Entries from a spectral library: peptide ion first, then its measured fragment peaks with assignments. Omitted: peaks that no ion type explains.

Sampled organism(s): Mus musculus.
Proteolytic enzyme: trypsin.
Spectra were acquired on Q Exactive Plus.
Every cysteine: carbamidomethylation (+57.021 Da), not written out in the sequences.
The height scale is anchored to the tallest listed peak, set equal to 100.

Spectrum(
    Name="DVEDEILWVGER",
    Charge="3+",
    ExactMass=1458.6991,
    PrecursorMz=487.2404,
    mass=[102.055, 112.087, 158.092, 159.091, 175.119, 187.071, 187.107, 215.102, 217.082, 227.066, 229.117, 243.133, 245.076, 272.174, 300.170, 304.160, 356.108, 358.161, 361.182, 374.118, 443.225, 459.166, 460.251, 473.186, 560.222, 570.200, 588.214, 629.303, 646.329, 673.300, 701.297, 759.413, 872.493],
    int=[9, 2, 8, 79, 33, 5, 95, 22, 4, 11, 3, 4, 25, 4, 8, 4, 11, 11, 79, 25, 7, 12, 87, 6, 7, 4, 26, 5, 100, 4, 9, 34, 5],
    ann=["immonium E", "immonium R-NH3", "y1-NH3", "immonium W", "y1", "internal GE", "a2", "b2", "internal ED-CO", "internal ED-H2O", "internal VE", "internal EI", "internal ED", "internal LW-CO", "internal LW", "y2", "internal EDE-H2O", "internal DEI", "y3", "internal EDE", "y4-NH3", "b4", "y4", "internal VEDE", "a5", "b5-H2O", "b5", "y5-NH3", "y5", "a6", "b6", "y6", "y7"]
)
Confidence in the match: 0.99